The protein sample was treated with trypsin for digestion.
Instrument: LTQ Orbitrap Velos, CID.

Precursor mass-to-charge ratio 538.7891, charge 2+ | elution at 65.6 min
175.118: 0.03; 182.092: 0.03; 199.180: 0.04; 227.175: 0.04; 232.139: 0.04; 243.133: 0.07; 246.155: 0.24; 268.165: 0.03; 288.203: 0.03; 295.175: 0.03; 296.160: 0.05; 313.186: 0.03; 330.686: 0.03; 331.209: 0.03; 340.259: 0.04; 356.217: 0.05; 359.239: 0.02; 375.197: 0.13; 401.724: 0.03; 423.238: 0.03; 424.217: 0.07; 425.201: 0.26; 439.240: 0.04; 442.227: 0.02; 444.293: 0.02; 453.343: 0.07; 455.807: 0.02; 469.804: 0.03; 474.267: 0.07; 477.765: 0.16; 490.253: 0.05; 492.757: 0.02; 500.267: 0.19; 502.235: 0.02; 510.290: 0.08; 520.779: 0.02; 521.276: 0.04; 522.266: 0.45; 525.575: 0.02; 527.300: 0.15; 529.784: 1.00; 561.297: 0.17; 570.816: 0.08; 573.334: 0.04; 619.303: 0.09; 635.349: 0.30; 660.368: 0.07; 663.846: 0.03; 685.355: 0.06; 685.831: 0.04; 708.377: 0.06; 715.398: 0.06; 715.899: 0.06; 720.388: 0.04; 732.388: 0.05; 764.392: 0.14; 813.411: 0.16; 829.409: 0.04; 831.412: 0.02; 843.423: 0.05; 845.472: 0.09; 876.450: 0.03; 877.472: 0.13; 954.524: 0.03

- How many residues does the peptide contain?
  Residues: 9.

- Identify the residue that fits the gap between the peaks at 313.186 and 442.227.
  The difference is 129.041, which corresponds to glutamate (E), residue mass 129.043.

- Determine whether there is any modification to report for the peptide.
  No, nothing to report.

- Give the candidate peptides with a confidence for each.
  QALEIFEAR [99%]

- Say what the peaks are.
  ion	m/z
precursor-H2O^2	529.784
y4	522.266
y5	635.349
b4-NH3	425.201
y2	246.155
b7-H2O	813.411
y6	764.392
y3	375.197
y7	877.472
b4-H2O	424.217
internal LE	243.133
b6-NH3	685.355
b3-NH3	296.160
internal LEI	356.217
y7^2	439.240
b2-H2O	182.092
b3	313.186
b3-H2O	295.175
y1	175.118
b4	442.227